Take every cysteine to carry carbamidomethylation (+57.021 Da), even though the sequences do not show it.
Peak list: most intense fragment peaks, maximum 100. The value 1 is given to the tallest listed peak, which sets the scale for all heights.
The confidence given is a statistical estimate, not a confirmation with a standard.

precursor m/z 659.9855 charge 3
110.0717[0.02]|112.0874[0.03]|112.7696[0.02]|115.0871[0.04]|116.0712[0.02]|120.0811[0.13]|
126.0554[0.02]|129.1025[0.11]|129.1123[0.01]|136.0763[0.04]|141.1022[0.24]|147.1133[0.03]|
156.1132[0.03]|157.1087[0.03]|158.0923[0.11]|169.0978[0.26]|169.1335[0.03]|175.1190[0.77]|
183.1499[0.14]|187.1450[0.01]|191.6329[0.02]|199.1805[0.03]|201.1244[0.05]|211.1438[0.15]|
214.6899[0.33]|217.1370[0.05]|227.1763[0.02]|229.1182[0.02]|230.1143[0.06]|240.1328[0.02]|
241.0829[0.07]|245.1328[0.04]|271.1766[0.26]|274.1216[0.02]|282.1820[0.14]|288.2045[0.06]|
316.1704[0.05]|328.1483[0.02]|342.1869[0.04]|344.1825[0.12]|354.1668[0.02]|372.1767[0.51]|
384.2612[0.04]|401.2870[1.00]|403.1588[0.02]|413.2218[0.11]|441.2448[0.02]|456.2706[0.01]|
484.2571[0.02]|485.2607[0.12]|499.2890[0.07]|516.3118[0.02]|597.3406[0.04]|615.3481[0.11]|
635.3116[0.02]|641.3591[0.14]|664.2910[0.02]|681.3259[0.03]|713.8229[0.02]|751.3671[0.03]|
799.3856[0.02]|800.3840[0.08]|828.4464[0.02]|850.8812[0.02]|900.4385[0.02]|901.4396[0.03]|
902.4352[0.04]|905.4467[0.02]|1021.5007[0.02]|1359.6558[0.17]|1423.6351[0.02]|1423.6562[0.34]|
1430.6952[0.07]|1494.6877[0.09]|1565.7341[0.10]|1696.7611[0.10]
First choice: APLMAAPDW[Trp->Kynurenin]EEKEM[Oxidation]ALR (0.85)
Modifications: oxidation to kynurenine on W9 and oxidation on M14
Theoretical neutral mass: 1976.9336 Da
Precursor mass error: +0.5 ppm
Share of listed intensity explained: 44%
Protein: Uncharacterized protein (LOC100827723, I1IQE0)
Species: Brachypodium distachyon
Residues whose order the peaks leave open: A1-P2, P7-W9, E10-K12, E13-A15
Fragment ions: 175.12 is y1 | 288.20 is y2 | 635.31 is y5 | 1021.50 is y8 | 1423.66 is y11 | 1494.69 is y12 | 1565.73 is y13 | 1696.76 is y14 | 169.10 is b2 | 282.18 is b3 | 413.22 is b4 | 484.26 is b5 | 902.44 is b16^2 | 157.11 is y1-18 | 158.09 is y1-17 | 271.18 is y2-17 | 245.13 is y4-17^2 | 1359.66 is y11-64 | 1430.70 is y12-64 | 141.10 is a2 | 240.13 is int(AAP) | 274.12 is int(MAA) | 316.17 is int(LMA) | 342.19 is int(PLM) | 112.09 is R-17 immonium | 129.11 is R immonium

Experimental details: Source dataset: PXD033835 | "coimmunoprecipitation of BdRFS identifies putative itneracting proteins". The sample comes from Brachypodium distachyon. The sample: material: leaf; health: healthy; extract: co-immunoprecipitation eluate, in-gel trypsin digest. The protein sample was treated with trypsin for digestion. The experiment used Q Exactive HF as its mass spectrometer. Fragments with a clear isotope pattern were recalculated as singly charged ions.